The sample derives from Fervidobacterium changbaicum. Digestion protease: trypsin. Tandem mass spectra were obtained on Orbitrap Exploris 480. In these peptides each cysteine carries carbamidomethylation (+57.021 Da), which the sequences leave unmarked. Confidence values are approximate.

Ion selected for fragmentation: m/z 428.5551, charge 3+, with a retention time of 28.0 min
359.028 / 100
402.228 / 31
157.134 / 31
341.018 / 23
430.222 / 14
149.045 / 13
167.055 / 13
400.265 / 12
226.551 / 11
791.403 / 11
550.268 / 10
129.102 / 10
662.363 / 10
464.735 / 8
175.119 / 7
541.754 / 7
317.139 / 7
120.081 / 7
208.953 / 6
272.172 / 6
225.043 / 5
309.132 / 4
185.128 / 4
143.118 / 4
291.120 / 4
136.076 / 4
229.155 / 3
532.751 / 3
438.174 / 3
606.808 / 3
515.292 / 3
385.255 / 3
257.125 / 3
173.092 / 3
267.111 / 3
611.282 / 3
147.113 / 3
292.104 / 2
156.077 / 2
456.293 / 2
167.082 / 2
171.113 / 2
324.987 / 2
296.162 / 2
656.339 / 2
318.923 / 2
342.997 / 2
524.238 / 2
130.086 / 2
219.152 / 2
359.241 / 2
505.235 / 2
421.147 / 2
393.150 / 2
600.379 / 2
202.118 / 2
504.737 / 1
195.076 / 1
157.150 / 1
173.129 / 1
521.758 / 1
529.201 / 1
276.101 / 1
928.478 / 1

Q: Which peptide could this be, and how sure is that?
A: AIGNHEFDKPR
Match probability: 99%

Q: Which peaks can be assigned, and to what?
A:
* 175.119 = y1+
* 272.172 = y2+
* 400.265 = y3+
* 515.292 = y4+
* 662.363 = y5+
* 791.403 = y6+
* 464.735 = y7++
* 521.758 = y8++
* 550.268 = y9++
* 606.808 = y10++
* 185.128 = b2+
* 541.754 = y9-NH3++
* 157.134 = a2+
* 309.132 = internal GNH
* 438.174 = internal GNHE
* 529.201 = internal HEFD
* 120.081 = Imm-F